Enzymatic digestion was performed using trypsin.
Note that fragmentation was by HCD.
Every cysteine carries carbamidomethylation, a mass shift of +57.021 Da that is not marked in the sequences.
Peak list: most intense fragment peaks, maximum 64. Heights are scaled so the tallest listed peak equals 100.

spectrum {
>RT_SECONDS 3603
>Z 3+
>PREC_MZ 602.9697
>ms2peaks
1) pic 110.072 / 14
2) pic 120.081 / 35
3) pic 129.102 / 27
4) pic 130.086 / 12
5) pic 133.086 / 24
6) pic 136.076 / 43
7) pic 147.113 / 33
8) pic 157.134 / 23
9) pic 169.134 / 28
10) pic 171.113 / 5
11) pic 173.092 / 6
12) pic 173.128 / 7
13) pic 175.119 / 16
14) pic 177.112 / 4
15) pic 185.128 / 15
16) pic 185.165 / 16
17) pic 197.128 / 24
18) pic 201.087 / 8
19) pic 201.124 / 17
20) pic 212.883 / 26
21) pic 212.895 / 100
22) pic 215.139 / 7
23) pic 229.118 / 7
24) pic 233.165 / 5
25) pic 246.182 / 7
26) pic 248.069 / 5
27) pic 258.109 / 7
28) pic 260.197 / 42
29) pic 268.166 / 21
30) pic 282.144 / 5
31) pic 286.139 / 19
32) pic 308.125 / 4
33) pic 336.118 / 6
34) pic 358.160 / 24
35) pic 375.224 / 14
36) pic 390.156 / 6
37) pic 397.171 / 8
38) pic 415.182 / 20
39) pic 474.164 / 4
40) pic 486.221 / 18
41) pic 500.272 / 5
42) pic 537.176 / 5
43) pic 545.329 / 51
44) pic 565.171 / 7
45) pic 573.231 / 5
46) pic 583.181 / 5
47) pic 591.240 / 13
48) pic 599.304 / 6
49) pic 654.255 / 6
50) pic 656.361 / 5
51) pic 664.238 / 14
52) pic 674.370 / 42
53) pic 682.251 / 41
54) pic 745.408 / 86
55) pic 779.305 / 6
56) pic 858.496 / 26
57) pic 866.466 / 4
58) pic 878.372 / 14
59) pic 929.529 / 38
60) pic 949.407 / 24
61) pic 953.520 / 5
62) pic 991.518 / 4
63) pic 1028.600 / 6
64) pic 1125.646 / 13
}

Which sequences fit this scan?
* N(deam)GYSCVPVALAEGLDIK (0.98)

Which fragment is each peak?
  129.102 y1-H2O
  130.086 y1-NH3
  136.076 immonium Y
  147.113 y1
  157.134 int(AL-CO)
  169.134 int(VP-CO)
  171.113 int(VA)
  173.092 int(AE-CO)
  185.128 int(AL)
  197.128 int(VP)
  201.087 int(AE)
  201.124 int(LD-CO)
  229.118 int(LD)
  248.069 int(SC)
  258.109 int(AEG)
  260.197 y2
  268.166 int(PVA)
  286.139 int(GLD)
  308.125 a3
  336.118 b3
  375.224 y3
  415.182 int(EGLD)
  545.329 y5
  565.171 b5-H2O
  583.181 b5
  654.255 a6
  656.361 y6-H2O
  664.238 b6-H2O
  674.370 y6
  682.251 b6
  745.408 y7
  779.305 b7
  858.496 y8
  878.372 b8
  929.529 y9
  949.407 b9
  1028.600 y10
  1125.646 y11

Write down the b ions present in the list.
b3, b5, b6, b7, b8 and b9.

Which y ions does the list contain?
y1, y2, y3, y5, y6, y7, y8, y9, y10 and y11.

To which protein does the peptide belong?
Lysine-specific histone demethylase 1A (KDM1A, O60341, Homo sapiens), residues 569 to 585; it is shared, with other genes numbering 1.

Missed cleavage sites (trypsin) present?
Missed cleavages: none.